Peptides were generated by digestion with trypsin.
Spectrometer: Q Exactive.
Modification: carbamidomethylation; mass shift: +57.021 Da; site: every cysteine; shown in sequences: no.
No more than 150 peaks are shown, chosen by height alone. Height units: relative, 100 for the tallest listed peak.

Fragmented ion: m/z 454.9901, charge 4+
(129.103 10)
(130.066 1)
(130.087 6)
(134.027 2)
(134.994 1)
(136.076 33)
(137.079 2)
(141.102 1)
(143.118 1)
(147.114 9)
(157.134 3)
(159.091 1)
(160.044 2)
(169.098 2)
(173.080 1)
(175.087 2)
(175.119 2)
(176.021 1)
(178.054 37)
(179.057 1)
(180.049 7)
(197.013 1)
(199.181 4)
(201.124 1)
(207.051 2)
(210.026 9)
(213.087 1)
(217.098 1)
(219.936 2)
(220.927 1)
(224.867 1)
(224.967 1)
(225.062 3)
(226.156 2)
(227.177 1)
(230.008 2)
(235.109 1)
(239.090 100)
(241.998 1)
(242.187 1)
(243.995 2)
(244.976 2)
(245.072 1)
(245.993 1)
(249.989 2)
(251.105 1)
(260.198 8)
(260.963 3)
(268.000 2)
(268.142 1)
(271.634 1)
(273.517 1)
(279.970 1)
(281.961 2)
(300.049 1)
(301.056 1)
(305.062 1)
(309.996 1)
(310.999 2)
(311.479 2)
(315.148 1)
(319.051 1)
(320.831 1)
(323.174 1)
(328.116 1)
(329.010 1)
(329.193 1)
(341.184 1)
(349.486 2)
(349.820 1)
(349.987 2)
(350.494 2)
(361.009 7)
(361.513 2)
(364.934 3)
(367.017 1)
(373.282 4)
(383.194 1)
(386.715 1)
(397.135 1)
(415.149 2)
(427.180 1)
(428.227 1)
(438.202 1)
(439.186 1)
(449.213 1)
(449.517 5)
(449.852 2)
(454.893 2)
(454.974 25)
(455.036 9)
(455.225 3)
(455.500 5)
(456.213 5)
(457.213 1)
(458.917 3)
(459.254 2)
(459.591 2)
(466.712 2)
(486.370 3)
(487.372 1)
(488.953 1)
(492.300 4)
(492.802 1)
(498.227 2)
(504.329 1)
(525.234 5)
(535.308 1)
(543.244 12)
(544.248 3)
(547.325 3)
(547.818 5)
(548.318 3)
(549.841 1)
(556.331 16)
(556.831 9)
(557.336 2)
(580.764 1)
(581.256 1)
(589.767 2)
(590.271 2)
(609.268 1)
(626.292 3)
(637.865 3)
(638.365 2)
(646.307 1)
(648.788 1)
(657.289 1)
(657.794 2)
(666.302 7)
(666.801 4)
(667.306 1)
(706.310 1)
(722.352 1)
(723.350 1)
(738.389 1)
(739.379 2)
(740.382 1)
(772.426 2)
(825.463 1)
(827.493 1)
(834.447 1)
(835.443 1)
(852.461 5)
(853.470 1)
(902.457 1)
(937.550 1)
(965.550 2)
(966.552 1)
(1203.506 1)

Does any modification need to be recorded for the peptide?
No, there is none to report.

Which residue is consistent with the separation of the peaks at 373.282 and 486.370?
The spacing of 113.088 matches leucine or isoleucine (L/I), whose residue mass is 113.084.

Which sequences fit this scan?
KPDDSYQRPEDLLLK
Confidence: 99%

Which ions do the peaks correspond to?
147.114 y1 | 260.198 y2 | 373.282 y3 | 486.370 y4 | 827.493 y7 | 492.300 y8^2+ | 556.331 y9^2+ | 637.865 y10^2+ | 226.156 b2 | 341.184 b3 | 543.244 b5 | 706.310 b6 | 666.302 b11^2+ | 129.103 y1-H2O | 130.087 y1-NH3 | 242.187 y2-H2O | 547.325 y9-H2O^2+ | 547.818 y9-NH3^2+ | 323.174 b3-H2O | 438.202 b4-H2O | 439.186 b4-NH3 | 525.234 b5-H2O | 657.289 b11-H2O^2+ | 657.794 b11-NH3^2+ | 328.116 internal PDD | 415.149 internal PDDS | 136.076 immonium Y | 137.079 immonium Y isotope | 487.372 y4 isotope | 492.802 y8^2+ isotope | 544.248 b5 isotope | 548.318 y9-NH3^2+ isotope | 556.831 y9^2+ isotope | 557.336 y9^2+ 2nd isotope | 638.365 y10^2+ isotope | 666.801 b11^2+ isotope | 667.306 b11^2+ 2nd isotope

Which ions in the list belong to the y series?
y1, y2, y3, y4, y7, y8, y9 and y10.

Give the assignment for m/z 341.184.
The ion b3 accounts for m/z 341.184: the first 3 residues (KPD), charge 1+.

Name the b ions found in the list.
b2, b3, b5, b6 and b11.

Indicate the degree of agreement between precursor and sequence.
The error is -3.0 ppm, given a calculated m/z of 454.9914.